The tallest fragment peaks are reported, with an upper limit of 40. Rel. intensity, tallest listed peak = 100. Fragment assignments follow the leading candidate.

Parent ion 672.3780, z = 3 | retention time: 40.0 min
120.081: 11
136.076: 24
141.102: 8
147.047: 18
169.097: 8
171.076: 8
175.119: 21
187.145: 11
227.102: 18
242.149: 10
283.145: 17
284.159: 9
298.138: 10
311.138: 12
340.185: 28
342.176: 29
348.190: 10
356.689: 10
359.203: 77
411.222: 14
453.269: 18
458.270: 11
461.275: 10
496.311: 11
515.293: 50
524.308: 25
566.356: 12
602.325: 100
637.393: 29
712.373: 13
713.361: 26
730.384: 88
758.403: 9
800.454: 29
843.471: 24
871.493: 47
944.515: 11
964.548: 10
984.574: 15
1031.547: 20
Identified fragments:
* 175.119 = y1 +R
* 359.203 = y3 +PS
* 458.270 = y4 +V
* 515.293 = y5 +G
* 602.325 = y6 +S
* 730.384 = y7 +Q
* 843.471 = y8 +L
* 944.515 = y9 +T
* 1031.547 = y10 +S
* 169.097 = b2 +AP
* 342.176 = y3-NH3
* 712.373 = y7-H2O
* 713.361 = y7-NH3
* 356.689 = y7-H2O²⁺
* 141.102 = a2
* 242.149 = internal LQ
* 284.159 = internal VPS
* 348.190 = internal IYA
* 461.275 = internal LIYA
* 136.076 = immonium Y
Peptide: APK(carb)LLIYAASTLQSGVPSR, 80%; (carb)-APKLLIYAASTLQSGVPSR, 10%

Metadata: Sampled organism(s): Homo sapiens. The sample: material: cord blood serum; clinical group: HLA-conferred type 1 diabetes risk; time: birth. Proteins were cut into peptides with trypsin. Setup: Q Exactive HF, HCD.